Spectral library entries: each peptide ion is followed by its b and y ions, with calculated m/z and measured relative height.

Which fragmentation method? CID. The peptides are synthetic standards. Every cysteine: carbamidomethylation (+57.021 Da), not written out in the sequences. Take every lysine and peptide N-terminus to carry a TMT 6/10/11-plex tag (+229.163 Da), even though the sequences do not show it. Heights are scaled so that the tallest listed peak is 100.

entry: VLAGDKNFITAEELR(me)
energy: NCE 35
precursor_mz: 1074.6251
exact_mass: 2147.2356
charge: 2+
mz_array: [302.219,329.239,431.261,442.323,513.360,560.304,570.381,631.341,652.392,685.408,708.934,732.389,759.458,789.938,794.977,818.449,845.473,853.967,859.498,924.019,980.561,992.541,1042.666,1106.584,1156.709,1303.777,1416.861,1463.842,1517.909,1578.869,1635.890,1706.927,1717.989,1820.011,1847.031]
intensity_array: [4,5,7,11,9,2,3,3,3,36,1,100,6,5,5,6,9,9,12,23,2,4,15,3,4,4,5,14,2,1,4,4,3,4,3]
ion: ["y2","b1","y3","b2","b3","y4","b4","y5","b8²⁺","b5","b9²⁺","y6","b10²⁺","y11²⁺","b11²⁺","y12²⁺","y7","y13²⁺","b12²⁺","b13²⁺","b14²⁺","y8","b6","y9","b7","b8","b9","y10","b10","y11","y12","y13","b12","y14","b13"]

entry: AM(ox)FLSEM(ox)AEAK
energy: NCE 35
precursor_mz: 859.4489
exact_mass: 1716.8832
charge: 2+
mz_array: [301.207,376.276,447.313,448.243,576.355,647.393,708.395,794.428,795.427,924.470,1010.503,1123.587,1271.585]
intensity_array: [1,3,4,1,1,2,2,4,100,2,2,1,2]
ion: ["b1","y1","y2","b2","y3","y4","b4","y5","b5","b6","y7","y8","b9"]

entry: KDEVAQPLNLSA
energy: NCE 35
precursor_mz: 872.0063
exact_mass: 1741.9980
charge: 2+
mz_array: [565.335,587.428,613.861,614.351,670.403,702.455,727.424,742.409,783.966,813.446,827.482,831.498,930.566,1001.603,1041.557,1129.662,1339.799,1453.842]
intensity_array: [36,3,8,28,25,21,79,3,84,8,30,7,13,21,2,100,7,1]
ion: ["b6²⁺","b1","b7²⁺","y6","b8²⁺","b2","b9²⁺","y7","b10²⁺","y8","b11²⁺","b3","b4","b5","y10","b6","b8","b9"]

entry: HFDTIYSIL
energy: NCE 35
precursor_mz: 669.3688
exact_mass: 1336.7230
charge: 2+
mz_array: [245.186,332.218,422.232,495.281,503.763,514.298,547.279,603.821,608.365,629.324,843.456,1006.520,1093.552]
intensity_array: [5,5,18,14,73,14,91,100,5,5,41,27,18]
ion: ["y2","y3","b5²⁺","y4","b6²⁺","b2","b7²⁺","b8²⁺","y5","b3","b5","b6","b7"]

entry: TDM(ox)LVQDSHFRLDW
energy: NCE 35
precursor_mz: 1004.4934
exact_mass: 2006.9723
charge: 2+
mz_array: [446.245,736.378,788.393,805.433,844.935,873.437,902.448,933.491,960.469,1048.518,1075.496,1203.554,1302.623,1562.742]
intensity_array: [13,5,5,3,3,3,100,5,42,26,5,5,3,8]
ion: ["b2","y5","b11²⁺","b5","b12²⁺","y6","b13²⁺","b6","y7","b7","y8","y9","y10","y12"]

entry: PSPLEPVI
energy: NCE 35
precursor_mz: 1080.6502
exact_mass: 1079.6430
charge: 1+
mz_array: [414.255,624.392,667.403,753.434,754.435,850.487,949.556]
intensity_array: [9,16,3,100,4,5,36]
ion: ["b2","b4","y6","b5","y7","b6","b7"]

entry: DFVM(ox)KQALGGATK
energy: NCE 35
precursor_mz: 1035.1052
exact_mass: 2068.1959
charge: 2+
mz_array: [376.276,662.403,775.488,846.525,863.010]
intensity_array: [17,33,17,33,100]
ion: ["y1","y5","y6","y7","y12²⁺"]

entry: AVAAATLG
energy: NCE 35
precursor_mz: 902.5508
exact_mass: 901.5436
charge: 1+
mz_array: [301.207,400.276,471.313,542.350,602.351,613.387,714.435,827.519]
intensity_array: [12,21,36,52,2,76,100,64]
ion: ["b1","b2","b3","b4","y7","b5","b6","b7"]

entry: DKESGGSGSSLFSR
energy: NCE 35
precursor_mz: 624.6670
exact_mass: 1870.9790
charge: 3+
mz_array: [262.151,345.197,351.731,409.219,416.252,459.768,488.279,516.790,522.303,560.306,588.817,609.336,632.333,675.849,696.367,732.391,753.389,764.402,805.925,831.498,840.421,849.441,897.442,954.464,1041.496,1170.539]
intensity_array: [4,46,8,4,96,38,17,21,4,29,17,42,12,62,8,100,21,79,67,4,46,75,12,25,38,8]
ion: ["y2","b1","b2²⁺","y3","b3²⁺","b4²⁺","b5²⁺","b6²⁺","y4","b7²⁺","b8²⁺","y5","b9²⁺","b10²⁺","y6","b11²⁺","y7","y13²⁺","b12²⁺","b3","y8","b13²⁺","y9","y10","y11","y12"]

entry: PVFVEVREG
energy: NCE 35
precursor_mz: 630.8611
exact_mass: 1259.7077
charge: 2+
mz_array: [230.629,327.223,344.685,361.183,426.291,460.251,528.824,573.360,589.294,593.345,672.428,688.362,801.471,835.431,900.539,934.499]
intensity_array: [14,1,3,3,10,91,20,20,5,49,17,5,100,14,11,4]
ion: ["y4²⁺","b1","y6²⁺","y3","b2","y4","b7²⁺","b3","y5","b8²⁺","b4","y6","b5","y7","b6","y8"]

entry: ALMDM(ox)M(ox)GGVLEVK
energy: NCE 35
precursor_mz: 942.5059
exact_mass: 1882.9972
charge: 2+
mz_array: [376.276,475.344,545.332,604.387,660.359,717.471,1224.653,1409.668]
intensity_array: [40,40,20,20,100,20,40,20]
ion: ["y1","y2","b3","y3","b4","y4","y9","b11"]